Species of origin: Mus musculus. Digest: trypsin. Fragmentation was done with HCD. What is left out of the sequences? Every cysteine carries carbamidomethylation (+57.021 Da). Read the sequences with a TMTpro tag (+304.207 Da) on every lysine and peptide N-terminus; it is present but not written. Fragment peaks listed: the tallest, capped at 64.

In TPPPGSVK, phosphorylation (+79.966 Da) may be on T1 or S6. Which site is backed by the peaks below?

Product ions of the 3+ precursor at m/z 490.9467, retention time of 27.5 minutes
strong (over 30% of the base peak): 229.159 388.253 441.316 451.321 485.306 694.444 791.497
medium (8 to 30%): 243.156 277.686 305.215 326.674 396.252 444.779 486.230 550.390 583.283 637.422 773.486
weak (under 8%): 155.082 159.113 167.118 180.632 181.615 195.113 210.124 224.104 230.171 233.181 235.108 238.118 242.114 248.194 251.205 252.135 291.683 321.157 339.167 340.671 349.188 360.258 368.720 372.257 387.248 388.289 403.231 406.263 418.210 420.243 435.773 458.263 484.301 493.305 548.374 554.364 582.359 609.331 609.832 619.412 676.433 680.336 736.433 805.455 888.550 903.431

Evidence: y3 at 637.422, y4 at 694.444 and y5 at 791.497. Fits T1. Does not fit S6. The site is T1, and the peptide is written T(ph)PPPGSVK.

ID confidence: 99%
Fragment ions:
| m/z | ion |
|---|---|
| 451.321 | y1 |
| 550.390 | y2 |
| 637.422 | y3 |
| 694.444 | y4 |
| 791.497 | y5 |
| 396.252 | y5(2+) |
| 888.550 | y6 |
| 444.779 | y6(2+) |
| 493.305 | y7(2+) |
| 486.230 | b1 |
| 583.283 | b2 |
| 680.336 | b3 |
| 619.412 | y3-H2O |
| 676.433 | y4-H2O |
| 773.486 | y5-H2O |
| 387.248 | y5-H2O(2+) |
| 435.773 | y6-H2O(2+) |
| 484.301 | y7-H2O(2+) |
| 485.306 | b2-H3PO4 |
| 582.359 | b3-H3PO4 |
| 736.433 | b5-H3PO4 |
| 903.431 | b6-H2O |
| 155.082 | int PG |
| 167.118 | int PP-CO |
| 195.113 | int PP |
| 224.104 | int PGS-H2O |
| 242.114 | int PGS |
| 252.135 | int PPG |
| 339.167 | int PPGS |
| 349.188 | int PPPG |
| 305.215 | intact tag |